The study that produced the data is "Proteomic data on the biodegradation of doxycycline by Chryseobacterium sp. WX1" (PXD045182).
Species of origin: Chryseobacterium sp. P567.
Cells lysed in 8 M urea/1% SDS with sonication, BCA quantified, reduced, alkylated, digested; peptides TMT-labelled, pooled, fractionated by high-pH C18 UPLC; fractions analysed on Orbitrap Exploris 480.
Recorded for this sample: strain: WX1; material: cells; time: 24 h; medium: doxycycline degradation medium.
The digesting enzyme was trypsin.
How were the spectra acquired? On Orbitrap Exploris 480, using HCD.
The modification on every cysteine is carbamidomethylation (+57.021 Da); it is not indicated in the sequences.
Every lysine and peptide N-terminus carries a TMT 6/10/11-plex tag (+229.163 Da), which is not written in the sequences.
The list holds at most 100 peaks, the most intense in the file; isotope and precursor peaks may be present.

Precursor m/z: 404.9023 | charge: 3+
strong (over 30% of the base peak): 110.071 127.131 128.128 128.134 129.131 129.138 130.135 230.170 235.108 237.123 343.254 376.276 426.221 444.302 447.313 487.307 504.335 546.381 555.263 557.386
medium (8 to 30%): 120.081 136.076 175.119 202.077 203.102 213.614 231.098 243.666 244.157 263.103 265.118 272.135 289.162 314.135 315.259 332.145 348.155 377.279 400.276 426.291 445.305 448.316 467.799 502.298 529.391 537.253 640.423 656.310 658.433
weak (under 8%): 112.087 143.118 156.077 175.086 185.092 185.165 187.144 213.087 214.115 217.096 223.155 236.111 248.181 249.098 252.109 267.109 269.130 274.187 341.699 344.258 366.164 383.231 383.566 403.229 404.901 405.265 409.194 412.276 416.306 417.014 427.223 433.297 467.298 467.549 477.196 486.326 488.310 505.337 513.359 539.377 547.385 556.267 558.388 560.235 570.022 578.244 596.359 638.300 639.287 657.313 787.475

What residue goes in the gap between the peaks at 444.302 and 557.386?
A difference of 113.084 is observed; it matches leucine or isoleucine (L/I), residue mass 113.084.

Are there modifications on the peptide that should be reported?
None to report.

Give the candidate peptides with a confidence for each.
LTLTEHNR, confident

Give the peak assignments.
110.071: immonium H | 112.087: immonium R-NH3 | 127.131: tag reporter | 128.128: tag reporter | 128.134: tag reporter | 129.131: tag reporter | 129.138: tag reporter | 130.135: tag reporter | 175.119: y(1) | 213.614: y(3)²⁺ | 214.115: y(3)²⁺ isotope | 230.170: cleaved tag | 269.130: y(4)-H2O²⁺ | 272.135: y(2)-NH3 | 289.162: y(2) | 315.259: a(1) | 343.254: b(1) | 344.258: b(1) isotope | 404.901: p³⁺ | 409.194: y(3)-NH3 | 416.306: a(2) | 426.221: y(3) | 426.291: b(2)-H2O | 427.223: y(3) isotope | 444.302: b(2) | 445.305: b(2) isotope | 529.391: a(3) | 537.253: y(4)-H2O | 539.377: b(3)-H2O | 555.263: y(4) | 556.267: y(4) isotope | 557.386: b(3) | 558.388: b(3) isotope | 638.300: y(5)-H2O | 639.287: y(5)-NH3 | 640.423: b(4)-H2O | 656.310: y(5) | 657.313: y(5) isotope | 658.433: b(4) | 787.475: b(5)

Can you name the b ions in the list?
b1, b2, b3, b4 and b5.

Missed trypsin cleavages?
None present.

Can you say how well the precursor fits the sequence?
Compared with the calculated m/z (404.9015), the error amounts to +2.1 ppm.